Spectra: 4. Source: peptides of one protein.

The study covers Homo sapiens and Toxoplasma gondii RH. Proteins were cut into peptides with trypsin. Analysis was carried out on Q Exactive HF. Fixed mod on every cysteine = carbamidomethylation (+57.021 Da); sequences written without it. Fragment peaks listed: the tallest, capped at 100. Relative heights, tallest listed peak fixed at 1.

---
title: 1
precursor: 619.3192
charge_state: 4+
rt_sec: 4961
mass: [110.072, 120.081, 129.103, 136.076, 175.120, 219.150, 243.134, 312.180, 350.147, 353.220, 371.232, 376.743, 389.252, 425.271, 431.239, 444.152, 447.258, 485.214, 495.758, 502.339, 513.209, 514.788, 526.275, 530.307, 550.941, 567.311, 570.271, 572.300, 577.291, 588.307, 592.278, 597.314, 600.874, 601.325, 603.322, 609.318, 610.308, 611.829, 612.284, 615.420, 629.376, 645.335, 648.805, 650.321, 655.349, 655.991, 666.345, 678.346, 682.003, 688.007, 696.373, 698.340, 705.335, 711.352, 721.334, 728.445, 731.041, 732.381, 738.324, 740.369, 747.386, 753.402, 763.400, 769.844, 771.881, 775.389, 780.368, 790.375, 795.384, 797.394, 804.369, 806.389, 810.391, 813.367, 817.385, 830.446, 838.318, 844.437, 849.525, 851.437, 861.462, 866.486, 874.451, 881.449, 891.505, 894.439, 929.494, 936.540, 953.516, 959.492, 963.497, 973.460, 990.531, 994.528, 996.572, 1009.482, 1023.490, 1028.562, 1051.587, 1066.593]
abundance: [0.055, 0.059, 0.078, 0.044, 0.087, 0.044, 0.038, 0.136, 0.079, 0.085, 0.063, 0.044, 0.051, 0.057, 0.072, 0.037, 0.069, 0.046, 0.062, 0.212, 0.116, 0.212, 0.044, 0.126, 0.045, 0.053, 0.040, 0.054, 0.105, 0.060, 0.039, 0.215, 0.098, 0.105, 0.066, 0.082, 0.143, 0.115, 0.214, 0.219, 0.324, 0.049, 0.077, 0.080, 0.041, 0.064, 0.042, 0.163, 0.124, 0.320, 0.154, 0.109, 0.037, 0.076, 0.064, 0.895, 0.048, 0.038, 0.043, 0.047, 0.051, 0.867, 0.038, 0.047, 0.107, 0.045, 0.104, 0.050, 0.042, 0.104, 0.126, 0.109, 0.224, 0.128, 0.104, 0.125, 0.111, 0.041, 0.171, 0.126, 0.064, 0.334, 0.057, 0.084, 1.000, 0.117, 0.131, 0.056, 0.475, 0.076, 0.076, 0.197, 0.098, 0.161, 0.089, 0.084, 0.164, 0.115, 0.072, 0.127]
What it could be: {"GNLKPNAEGHFEEDSPHILLTR": 0.99}
What each peak is: {"110.072": "imm. H", "120.081": "imm. F", "175.120": "y(1)", "376.743": "y(6)^2+", "389.252": "y(3)", "425.271": "y(7)^2+", "502.339": "y(4)", "550.941": "y(14)^3+", "615.420": "y(5)", "655.349": "y(11)^2+", "678.346": "b(7)-17", "688.007": "y(18)^3+", "769.844": "b(14)^2+", "797.394": "y(13)^2+", "804.369": "b(15)-18^2+", "813.367": "b(15)^2+", "849.525": "y(7)", "881.449": "b(9)", "1051.587": "y(9)"}

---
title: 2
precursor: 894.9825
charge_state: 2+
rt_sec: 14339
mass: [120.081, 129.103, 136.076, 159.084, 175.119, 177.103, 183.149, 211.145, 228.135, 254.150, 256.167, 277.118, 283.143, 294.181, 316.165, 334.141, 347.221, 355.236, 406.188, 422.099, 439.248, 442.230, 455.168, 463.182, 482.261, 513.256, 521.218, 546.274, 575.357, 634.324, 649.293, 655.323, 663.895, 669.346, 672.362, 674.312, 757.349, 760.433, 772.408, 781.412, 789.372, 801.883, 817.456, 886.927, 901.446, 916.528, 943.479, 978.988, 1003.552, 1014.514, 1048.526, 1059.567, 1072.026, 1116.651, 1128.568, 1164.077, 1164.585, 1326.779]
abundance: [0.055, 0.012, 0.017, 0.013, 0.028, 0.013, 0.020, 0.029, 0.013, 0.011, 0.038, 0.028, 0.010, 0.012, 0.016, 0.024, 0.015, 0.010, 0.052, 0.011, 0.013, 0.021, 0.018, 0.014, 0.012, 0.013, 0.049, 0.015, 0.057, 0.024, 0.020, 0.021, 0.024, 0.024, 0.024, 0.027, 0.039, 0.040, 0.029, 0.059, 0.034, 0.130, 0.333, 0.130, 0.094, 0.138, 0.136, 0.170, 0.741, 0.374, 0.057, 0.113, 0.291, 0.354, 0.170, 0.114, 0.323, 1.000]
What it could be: {"DAFEPLLSVGNATSLVR": 0.99}
What each peak is: {"120.081": "imm. F", "175.119": "y(1)", "183.149": "internal PL-28", "211.145": "internal PL", "277.118": "internal FE", "334.141": "b(3)", "463.182": "b(4)", "575.357": "y(5)", "663.895": "y(13)^2+", "760.433": "y(7)", "817.456": "y(8)", "916.528": "y(9)", "1003.552": "y(10)", "1116.651": "y(11)", "1326.779": "y(13)"}

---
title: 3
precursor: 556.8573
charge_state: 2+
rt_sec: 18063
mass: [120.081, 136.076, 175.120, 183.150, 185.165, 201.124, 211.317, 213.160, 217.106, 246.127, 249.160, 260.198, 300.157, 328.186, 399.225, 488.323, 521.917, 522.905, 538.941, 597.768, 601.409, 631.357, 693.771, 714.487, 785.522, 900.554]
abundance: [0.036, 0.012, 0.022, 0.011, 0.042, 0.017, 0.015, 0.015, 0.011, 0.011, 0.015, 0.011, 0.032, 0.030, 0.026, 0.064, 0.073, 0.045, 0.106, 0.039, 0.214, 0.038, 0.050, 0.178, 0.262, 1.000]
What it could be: {"VLDALLSLLR": 0.99}
What each peak is: {"175.120": "y(1)", "185.165": "a(2)", "201.124": "internal LS", "213.160": "b(2)", "300.157": "internal LDA", "328.186": "b(3)", "399.225": "b(4)", "488.323": "y(4)", "601.409": "y(5)", "714.487": "y(6)", "785.522": "y(7)", "900.554": "y(8)"}

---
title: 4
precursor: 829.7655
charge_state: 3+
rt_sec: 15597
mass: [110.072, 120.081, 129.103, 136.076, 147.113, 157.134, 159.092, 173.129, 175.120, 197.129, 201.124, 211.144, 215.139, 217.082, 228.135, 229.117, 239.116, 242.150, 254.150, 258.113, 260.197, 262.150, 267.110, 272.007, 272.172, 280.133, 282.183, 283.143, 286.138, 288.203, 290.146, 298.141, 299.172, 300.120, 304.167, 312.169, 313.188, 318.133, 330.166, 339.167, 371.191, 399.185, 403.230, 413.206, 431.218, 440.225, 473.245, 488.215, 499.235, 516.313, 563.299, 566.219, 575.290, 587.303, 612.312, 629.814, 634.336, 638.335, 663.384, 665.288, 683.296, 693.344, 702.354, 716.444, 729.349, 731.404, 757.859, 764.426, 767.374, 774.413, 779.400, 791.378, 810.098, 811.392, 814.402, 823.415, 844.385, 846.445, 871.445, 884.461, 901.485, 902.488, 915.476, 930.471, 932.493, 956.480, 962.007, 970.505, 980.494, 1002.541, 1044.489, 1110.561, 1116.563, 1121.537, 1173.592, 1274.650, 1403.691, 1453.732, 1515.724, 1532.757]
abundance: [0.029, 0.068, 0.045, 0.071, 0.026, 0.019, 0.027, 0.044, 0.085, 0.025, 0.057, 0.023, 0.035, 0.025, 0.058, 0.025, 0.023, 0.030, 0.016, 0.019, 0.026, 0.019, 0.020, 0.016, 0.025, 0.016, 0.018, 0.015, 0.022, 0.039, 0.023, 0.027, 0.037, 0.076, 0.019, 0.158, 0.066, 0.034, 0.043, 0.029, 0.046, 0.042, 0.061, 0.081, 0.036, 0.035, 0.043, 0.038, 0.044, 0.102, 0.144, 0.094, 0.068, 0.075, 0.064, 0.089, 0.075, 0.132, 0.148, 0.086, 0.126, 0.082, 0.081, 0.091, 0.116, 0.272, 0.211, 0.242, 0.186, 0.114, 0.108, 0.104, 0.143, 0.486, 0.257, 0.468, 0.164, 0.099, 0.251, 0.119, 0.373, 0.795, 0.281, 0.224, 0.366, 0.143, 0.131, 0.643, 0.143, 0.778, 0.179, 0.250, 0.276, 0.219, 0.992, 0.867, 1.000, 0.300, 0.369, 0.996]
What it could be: {"LSETVQALLEETGNTHTFLLDR": 0.99}
What each peak is: {"110.072": "imm. H", "120.081": "imm. F", "173.129": "a(2)", "175.120": "y(1)", "201.124": "b(2)", "217.082": "internal SE", "228.135": "internal VQ", "229.117": "internal LD", "239.116": "internal TH", "290.146": "y(2)", "299.172": "internal VQA", "313.188": "internal QAL", "330.166": "b(3)", "403.230": "y(3)", "413.206": "b(4)-18", "431.218": "b(4)", "516.313": "y(4)", "587.303": "y(10)^2+", "663.384": "y(5)", "693.344": "y(12)-18^2+", "702.354": "y(12)^2+", "757.859": "y(13)-18^2+", "764.426": "y(6)", "814.402": "y(14)-18^2+", "823.415": "y(14)^2+", "871.445": "y(15)-17^2+", "884.461": "y(7)-17", "901.485": "y(7)", "915.476": "y(16)^2+", "970.505": "y(17)-18^2+", "1002.541": "y(8)", "1173.592": "y(10)", "1274.650": "y(11)", "1403.691": "y(12)", "1515.724": "y(13)-17", "1532.757": "y(13)"}

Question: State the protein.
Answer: E3 ubiquitin-protein ligase listerin (BN1205_081430, B9QEV3, Toxoplasma gondii).